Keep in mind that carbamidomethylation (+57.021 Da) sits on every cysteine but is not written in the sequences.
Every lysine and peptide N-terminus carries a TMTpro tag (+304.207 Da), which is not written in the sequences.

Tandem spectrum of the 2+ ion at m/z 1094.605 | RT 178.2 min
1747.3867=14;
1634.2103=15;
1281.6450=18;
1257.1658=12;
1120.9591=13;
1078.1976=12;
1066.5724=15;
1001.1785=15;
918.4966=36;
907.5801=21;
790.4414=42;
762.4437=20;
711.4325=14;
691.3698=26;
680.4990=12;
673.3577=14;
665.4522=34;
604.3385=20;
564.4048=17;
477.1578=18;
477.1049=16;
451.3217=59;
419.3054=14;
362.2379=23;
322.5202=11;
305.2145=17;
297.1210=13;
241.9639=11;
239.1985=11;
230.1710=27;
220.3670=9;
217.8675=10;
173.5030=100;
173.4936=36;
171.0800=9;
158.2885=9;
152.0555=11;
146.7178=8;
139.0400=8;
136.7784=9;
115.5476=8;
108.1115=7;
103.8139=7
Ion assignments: y1 451.3217; b6 790.4414; b7 918.4966; y3 665.4522; b5 691.3698; b1 362.2379; y5 907.5801; b4 604.3385; a6 762.4437; b10 1281.6450; y2 564.4048; cleaved tag 305.2145; b5-H2O 673.3577
Top candidate: GGGQSVQFTDIETLK - 99%
Intensity explained: 42% | Bond coverage: 9 of 14 | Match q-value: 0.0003 | Neutral mass: 2187.195 Da | Residues whose order the peaks leave open: G2-Q4, F8-D10, I11-E12

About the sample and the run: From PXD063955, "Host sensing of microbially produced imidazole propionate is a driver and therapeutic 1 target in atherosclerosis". The sample comes from Mus musculus. Cleaved with trypsin. Instrument: Orbitrap Fusion, HCD.